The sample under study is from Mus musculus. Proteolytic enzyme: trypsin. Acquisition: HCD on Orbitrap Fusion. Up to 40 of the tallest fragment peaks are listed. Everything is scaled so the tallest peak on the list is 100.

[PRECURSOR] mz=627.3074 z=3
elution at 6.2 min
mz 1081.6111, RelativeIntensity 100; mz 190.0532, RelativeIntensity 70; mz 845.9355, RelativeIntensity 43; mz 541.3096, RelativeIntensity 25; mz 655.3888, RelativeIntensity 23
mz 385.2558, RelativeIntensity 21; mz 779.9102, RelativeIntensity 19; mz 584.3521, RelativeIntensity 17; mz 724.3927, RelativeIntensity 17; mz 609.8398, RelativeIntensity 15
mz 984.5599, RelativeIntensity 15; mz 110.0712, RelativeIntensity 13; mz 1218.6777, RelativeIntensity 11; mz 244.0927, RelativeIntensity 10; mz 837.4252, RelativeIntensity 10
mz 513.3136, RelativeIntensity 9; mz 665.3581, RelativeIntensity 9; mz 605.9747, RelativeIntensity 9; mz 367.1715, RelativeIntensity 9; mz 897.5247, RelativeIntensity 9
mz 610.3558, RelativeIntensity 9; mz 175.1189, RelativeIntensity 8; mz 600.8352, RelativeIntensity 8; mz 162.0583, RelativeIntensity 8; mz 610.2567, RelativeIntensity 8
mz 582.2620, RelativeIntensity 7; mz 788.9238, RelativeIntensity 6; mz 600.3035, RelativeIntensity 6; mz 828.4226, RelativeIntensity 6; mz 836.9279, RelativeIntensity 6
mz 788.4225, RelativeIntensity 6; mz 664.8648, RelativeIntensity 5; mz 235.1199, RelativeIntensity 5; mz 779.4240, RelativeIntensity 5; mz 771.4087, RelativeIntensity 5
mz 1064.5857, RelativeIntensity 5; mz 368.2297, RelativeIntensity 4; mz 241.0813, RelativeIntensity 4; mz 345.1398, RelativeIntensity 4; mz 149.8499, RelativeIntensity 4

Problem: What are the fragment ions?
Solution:
imm H: 110.0712
a1: 162.0583
y1: 175.1189
b1: 190.0532
internal HP: 235.1199
b2-64: 241.0813
internal DQ: 244.0927
internal DQT: 345.1398
internal TQH: 367.1715
y3-17: 368.2297
y3: 385.2558
y4: 513.3136
y9^2: 541.3096
y5: 584.3521
y10-18^2: 600.8352
precursor-64^3: 605.9747
y10^2: 609.8398
y6: 655.3888
y11-18^2: 664.8648
y11-17^2: 665.3581
y12^2: 724.3927
y13-18^2: 779.4240
y13-17^2: 779.9102
y13^2: 788.4225
y13^2 M+1: 788.9238
y14-18^2: 836.9279
y14-17^2: 837.4252
y14^2: 845.9355
y7: 897.5247
y8: 984.5599
y9-17: 1064.5857
y9: 1081.6111
y10: 1218.6777

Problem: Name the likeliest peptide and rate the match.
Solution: [+42.0106]-M[+15.9949]DQTQHPSK[+114.0429]AAQPLR
Match probability: 0.99

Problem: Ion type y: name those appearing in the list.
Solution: y1, y3, y4, y5, y6, y7, y8, y9, y10, y12, y13 and y14.

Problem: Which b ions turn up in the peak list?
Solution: b1.

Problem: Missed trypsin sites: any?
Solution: There are none.